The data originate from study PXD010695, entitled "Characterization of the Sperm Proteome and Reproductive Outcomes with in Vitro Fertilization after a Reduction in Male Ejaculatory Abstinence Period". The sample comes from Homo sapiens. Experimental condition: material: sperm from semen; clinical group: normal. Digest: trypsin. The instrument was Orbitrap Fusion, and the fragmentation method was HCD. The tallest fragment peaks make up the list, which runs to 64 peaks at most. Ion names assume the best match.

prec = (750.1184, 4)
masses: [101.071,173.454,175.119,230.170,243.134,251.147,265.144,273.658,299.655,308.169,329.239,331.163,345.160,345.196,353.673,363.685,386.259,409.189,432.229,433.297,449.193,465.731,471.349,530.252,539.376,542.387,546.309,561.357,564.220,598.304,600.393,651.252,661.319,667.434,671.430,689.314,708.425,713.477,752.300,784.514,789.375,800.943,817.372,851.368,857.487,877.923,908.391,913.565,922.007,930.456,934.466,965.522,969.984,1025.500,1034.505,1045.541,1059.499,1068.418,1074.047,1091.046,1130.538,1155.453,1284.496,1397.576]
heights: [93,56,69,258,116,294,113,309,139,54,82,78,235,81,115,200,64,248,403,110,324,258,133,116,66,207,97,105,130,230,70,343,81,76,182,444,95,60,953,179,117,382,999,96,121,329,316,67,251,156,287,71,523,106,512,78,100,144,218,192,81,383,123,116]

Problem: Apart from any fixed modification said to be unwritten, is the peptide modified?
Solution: Yes, the peptide bears a TMT 6/10/11-plex tag on the N-terminus, carbamidomethylation on C4, a TMT 6/10/11-plex tag on K10, carbamidomethylation on C14 and carbamidomethylation on C21.

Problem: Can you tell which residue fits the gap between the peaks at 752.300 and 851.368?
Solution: A residue mass of 99.068, that of valine (V), matches the observed gap of 99.068.

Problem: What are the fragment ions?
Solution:
mz,ion
175.119,y1 +R
449.193,y3 +NC[Carbamidomethyl]
564.220,y4 +D
651.252,y5 +S
752.300,y6 +T
851.368,y7 +V
908.391,y8 +G
1068.418,y9 +C[Carbamidomethyl]
1155.453,y10 +S
1284.496,y11 +E
1397.576,y12 +L
877.923,y13 2+ +K[TMT6plex]
934.466,y14 2+ +L
969.984,y15 2+ +A
1034.505,y16 2+ +E
1091.046,y17 2+ +L
345.196,b1 +[TMT6plex]-D
432.229,b2 +S
689.314,b4 +PC[Carbamidomethyl]
817.372,b5 +Q
930.456,b6 +L
1059.499,b7 +E
1130.538,b8 +A
800.943,b10 2+ +LK[TMT6plex]
857.487,b11 2+ +L
922.007,b12 2+ +E
965.522,b13 2+ +S
1045.541,b14 2+ +C[Carbamidomethyl]
1074.047,b15 2+ +G
1025.500,y16-H2O 2+
661.319,a4
789.375,a5
243.134,internal-LE
471.349,internal-LK[TMT6plex]
542.387,internal-ALK[TMT6plex]
600.393,internal-K[TMT6plex]LE
671.430,internal-EALK[TMT6plex]
713.477,internal-LK[TMT6plex]LE
101.071,imm. Q
230.170,tag ion

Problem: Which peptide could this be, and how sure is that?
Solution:
1. [TMT6plex]-DSPC[Carbamidomethyl]QLEALK[TMT6plex]LESC[Carbamidomethyl]GVTSDNC[Carbamidomethyl]R (confident, 99%)
Further peaks fit a co-eluting peptide: [TMT6plex]-VPLQQNFQDNQFQGK[TMT6plex] (3+, m/z 750.41): y2 433.297, b3 539.376, y3 561.357, b4 667.434, y4 708.425